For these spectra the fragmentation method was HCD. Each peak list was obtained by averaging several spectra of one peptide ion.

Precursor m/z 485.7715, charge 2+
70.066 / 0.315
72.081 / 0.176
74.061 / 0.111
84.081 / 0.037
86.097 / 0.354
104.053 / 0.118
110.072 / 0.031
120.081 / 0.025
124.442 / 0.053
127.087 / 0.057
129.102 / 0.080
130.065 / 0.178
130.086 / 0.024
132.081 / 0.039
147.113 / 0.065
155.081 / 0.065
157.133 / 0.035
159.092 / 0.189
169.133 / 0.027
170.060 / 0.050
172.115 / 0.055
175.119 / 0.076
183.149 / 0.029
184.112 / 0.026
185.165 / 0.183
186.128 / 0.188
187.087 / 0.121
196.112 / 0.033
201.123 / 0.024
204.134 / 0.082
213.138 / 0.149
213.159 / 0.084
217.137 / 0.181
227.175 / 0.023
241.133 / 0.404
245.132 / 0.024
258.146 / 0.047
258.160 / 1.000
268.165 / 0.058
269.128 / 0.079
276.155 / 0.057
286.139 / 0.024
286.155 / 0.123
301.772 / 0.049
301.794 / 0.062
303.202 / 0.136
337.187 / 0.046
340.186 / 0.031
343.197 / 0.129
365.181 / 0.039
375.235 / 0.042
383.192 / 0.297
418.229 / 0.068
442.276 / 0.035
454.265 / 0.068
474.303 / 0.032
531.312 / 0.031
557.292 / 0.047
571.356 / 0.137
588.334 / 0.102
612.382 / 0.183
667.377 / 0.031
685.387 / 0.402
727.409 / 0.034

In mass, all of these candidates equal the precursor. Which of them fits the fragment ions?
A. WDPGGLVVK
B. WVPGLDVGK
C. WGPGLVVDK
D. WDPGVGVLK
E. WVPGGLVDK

B. For the b and y ions, the match counts are 1 for A, 9 for B, 2 for C, 1 for D and 7 for E.

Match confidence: 0.99
Assigned peaks: {"147.113": "y1", "204.134": "y2", "303.202": "y3", "418.229": "y4", "531.312": "y5", "588.334": "y6", "685.387": "y7", "343.197": "y7^2", "286.155": "b2", "129.102": "y1-H2O", "130.086": "y1-NH3", "667.377": "y7-H2O", "258.160": "a2", "127.087": "int. PG-CO", "155.081": "int. PG", "268.165": "int. PGL", "286.139": "int. GLD", "383.192": "int. PGLD", "70.066": "immonium P", "72.081": "immonium V", "84.081": "immonium K-NH3", "86.097": "immonium L/I", "159.092": "immonium W"}